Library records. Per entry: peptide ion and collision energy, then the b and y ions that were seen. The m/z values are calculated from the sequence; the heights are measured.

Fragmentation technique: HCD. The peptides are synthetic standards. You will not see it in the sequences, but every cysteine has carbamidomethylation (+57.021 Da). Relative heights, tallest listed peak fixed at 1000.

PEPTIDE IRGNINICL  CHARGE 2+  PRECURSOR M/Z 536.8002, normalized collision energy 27
132.102  80 y(1)
270.192  20 b(2)
277.674  10 b(5)²⁺
292.133  730 y(2)
334.696  180 b(6)²⁺
391.238  140 b(7)²⁺
405.217  50 y(3)
441.257  30 b(4)
471.253  30 b(8)²⁺
519.260  20 y(4)
554.341  120 b(5)
668.384  540 b(6)
781.468  1000 b(7)
941.499  140 b(8)
959.509  10 y(8)

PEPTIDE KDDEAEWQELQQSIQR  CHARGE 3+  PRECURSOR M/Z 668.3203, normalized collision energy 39
175.119  739 y(1)
180.082  43 b(3)²⁺
244.129  174 b(2)
303.178  304 y(2)
359.156  185 b(3)
416.262  217 y(3)
488.199  130 b(4)
503.294  761 y(4)
559.236  217 b(5)
631.352  848 y(5)
688.278  750 b(6)
759.411  1000 y(6)
872.495  500 y(7)
874.358  196 b(7)
1001.537  413 y(8)
1131.459  109 b(9)

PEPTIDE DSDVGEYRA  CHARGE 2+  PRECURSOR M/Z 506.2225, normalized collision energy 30
203.066  120 b(2)
246.156  20 y(2)
318.093  440 b(3)
347.680  10 y(6)²⁺
409.219  190 y(3)
417.162  30 b(4)
538.262  80 y(4)
595.283  1000 y(5)
694.352  230 y(6)
809.379  210 y(7)

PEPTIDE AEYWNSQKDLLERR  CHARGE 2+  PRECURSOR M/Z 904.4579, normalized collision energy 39
175.119  1000 y(1)
201.087  520 b(2)
331.220  190 y(2)
364.150  290 b(3)
460.263  30 y(3)
550.230  100 b(4)
572.825  90 y(9)²⁺
629.847  70 y(10)²⁺
664.273  30 b(5)
686.431  270 y(5)
722.886  60 y(11)²⁺
801.458  50 y(6)
804.418  150 y(12)²⁺
868.939  50 y(13)²⁺
1122.485  80 b(9)
1144.643  30 y(9)
1258.686  40 y(10)

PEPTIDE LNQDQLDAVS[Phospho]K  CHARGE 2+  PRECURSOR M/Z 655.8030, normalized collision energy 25
147.113  210 y(1)
228.134  660 b(2)
314.111  430 y(2)
356.193  190 b(3)
542.240  420 y(9)²⁺
599.244  1000 y(5)
712.328  410 y(6)
827.389  180 b(7)
955.413  560 y(8)
1083.472  210 y(9)

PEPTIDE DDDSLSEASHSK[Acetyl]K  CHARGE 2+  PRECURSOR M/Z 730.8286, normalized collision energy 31
147.113  70 y(1)
231.061  220 b(2)
317.218  70 y(2)
346.088  220 b(3)
404.250  200 y(3)
433.120  360 b(4)
458.230  80 y(8)²⁺
514.772  80 y(9)²⁺
541.309  140 y(4)
546.204  50 b(5)
558.288  140 y(10)²⁺
615.802  150 y(11)²⁺
628.341  220 y(5)
633.236  30 b(6)
673.315  60 y(12)²⁺
699.378  300 y(6)
828.421  270 y(7)
833.316  10 b(8)
915.453  1000 y(8)
1028.537  220 y(9)
1057.407  30 b(10)
1115.569  100 y(10)
1144.439  20 b(11)
1230.596  40 y(11)
1314.544  30 b(12)